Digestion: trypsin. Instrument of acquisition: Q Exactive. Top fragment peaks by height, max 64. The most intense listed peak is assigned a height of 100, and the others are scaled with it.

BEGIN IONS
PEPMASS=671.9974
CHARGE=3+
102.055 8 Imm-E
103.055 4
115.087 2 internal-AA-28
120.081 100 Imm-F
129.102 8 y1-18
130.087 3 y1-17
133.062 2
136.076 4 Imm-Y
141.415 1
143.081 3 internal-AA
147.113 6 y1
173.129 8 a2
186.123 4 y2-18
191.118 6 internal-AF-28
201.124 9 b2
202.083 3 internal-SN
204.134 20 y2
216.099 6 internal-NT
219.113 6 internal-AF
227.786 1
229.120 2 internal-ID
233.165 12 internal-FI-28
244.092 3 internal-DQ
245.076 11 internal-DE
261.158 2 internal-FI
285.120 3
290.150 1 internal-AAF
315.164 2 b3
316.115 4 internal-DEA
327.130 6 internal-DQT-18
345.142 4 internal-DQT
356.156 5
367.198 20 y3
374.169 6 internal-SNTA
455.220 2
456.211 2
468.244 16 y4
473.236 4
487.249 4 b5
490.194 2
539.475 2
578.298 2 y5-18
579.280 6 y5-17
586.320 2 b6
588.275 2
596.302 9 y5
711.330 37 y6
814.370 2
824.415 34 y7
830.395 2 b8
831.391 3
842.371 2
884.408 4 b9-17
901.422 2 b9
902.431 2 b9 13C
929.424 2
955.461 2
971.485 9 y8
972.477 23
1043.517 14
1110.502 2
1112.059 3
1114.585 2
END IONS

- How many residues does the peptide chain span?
  Its length is 19 residues.

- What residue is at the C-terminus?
  Lysine, K.

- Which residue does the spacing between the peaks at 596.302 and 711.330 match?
  Taking the difference yields 115.028, in agreement with aspartate (D), residue mass 115.027.

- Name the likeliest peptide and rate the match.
  ISNTAVDEAAAFIDQTYGK (confident, 99%)

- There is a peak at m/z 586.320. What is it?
  The peak at m/z 586.320 is b6: the first 6 residues (ISNTAV), charge 1+.

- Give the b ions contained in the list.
  b2, b3, b5, b6, b8 and b9.

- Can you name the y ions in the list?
  y1, y2, y3, y4, y5, y6, y7 and y8.

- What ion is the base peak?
  m/z 120.081, ion Imm-F, the immonium ion of phenylalanine.